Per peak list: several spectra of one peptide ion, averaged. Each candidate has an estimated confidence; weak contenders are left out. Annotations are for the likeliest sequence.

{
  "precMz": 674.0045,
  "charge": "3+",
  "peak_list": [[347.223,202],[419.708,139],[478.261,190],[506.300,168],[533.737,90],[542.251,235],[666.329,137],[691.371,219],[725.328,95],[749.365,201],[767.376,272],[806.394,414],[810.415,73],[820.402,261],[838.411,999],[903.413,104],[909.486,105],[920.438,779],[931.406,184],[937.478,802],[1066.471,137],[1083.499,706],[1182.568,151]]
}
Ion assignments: y3 347.223; y4 478.261; y6 691.371; y7 806.394; y8 920.438; y9 1083.499; y9^2 542.251; y10 1182.568; b5 506.300; b6 666.329; b7 767.376; b8 838.411; b8^2 419.708; b9 937.478; y8-NH3 903.413; y9-NH3 1066.471; y9-NH3^2 533.737; b7-H2O 749.365; b8-H2O 820.402; a8 810.415; a9 909.486
Peptide matches:
  VLHGVC[Carbamidomethyl]TAVYNDNVMSIK: 99%
Modifications: carbamidomethylation on C6
Intensity explained: 96%
Bonds covered: 10 of 17

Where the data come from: Origin (species): Zea mays. Fragmentation mode: CID.